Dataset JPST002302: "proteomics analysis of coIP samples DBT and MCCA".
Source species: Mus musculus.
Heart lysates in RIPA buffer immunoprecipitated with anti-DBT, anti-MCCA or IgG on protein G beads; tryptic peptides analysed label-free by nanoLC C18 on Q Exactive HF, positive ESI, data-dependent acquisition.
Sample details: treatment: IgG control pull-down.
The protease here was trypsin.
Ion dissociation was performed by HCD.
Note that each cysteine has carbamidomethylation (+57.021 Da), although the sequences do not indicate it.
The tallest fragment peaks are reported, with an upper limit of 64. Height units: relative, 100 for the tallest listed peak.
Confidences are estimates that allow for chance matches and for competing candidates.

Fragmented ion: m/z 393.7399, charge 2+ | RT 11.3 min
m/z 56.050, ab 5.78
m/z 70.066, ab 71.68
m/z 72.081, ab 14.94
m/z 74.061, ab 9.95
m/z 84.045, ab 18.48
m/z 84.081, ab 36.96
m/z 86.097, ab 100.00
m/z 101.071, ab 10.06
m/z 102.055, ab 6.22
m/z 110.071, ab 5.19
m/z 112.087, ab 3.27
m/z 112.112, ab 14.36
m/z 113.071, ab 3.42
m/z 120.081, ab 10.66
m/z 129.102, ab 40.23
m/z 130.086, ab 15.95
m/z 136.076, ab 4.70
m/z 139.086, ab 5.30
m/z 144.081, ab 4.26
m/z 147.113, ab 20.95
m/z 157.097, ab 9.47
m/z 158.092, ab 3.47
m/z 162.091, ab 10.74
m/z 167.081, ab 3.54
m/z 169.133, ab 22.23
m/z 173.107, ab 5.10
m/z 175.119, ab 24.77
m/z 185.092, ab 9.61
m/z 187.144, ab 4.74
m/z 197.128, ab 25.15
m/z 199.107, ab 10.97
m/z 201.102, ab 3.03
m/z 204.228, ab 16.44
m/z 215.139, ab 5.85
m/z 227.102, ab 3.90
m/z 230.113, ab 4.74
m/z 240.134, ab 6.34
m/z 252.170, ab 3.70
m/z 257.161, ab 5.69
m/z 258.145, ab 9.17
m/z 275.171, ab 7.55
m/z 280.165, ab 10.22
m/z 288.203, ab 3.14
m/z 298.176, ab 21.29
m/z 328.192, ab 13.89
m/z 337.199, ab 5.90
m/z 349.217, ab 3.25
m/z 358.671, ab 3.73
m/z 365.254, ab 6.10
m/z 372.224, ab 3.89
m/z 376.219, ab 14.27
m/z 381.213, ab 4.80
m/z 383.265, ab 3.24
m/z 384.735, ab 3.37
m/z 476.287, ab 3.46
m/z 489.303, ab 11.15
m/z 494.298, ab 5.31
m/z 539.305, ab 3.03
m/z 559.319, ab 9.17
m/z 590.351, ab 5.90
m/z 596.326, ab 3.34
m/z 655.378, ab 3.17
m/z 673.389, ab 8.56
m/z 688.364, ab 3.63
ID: no reliable match
Observed mass: 785.465 Da